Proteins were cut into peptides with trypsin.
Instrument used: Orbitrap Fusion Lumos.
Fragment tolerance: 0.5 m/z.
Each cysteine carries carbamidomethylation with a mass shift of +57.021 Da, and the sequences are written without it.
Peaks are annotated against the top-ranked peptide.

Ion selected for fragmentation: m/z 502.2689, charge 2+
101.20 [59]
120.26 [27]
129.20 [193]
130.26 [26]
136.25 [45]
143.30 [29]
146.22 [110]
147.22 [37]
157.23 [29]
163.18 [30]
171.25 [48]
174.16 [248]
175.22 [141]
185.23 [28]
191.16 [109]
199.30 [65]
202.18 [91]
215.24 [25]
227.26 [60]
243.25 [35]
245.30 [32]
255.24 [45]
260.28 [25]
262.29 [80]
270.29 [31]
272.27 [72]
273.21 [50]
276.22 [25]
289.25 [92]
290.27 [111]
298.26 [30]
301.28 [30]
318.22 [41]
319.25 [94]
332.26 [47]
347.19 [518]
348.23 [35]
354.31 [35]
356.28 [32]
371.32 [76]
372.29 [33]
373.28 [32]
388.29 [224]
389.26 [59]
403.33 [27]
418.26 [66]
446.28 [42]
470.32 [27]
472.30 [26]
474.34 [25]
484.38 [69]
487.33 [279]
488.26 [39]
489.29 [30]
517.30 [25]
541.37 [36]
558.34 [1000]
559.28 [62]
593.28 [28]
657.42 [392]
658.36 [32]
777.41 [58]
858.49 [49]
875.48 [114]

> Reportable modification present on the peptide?
Yes, this peptide has dioxidation on W3.

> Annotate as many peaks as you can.
289.25: y2 | 388.29: y3 | 487.33: y4 | 558.34: y5 | 657.42: y6 | 875.48: y7 | 129.20: b2 | 347.19: b3 | 446.28: b4 | 517.30: b5 | 157.23: y1-H2O | 272.27: y2-NH3 | 371.32: y3-NH3 | 470.32: y4-NH3 | 541.37: y5-NH3 | 858.49: y7-NH3 | 101.20: a2 | 319.25: a3 | 418.26: a4 | 389.26: y3 isotope | 488.26: y4 isotope | 559.28: y5 isotope | 658.36: y6 isotope

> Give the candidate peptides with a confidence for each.
1. GAW(+31.99)VAVVNR, good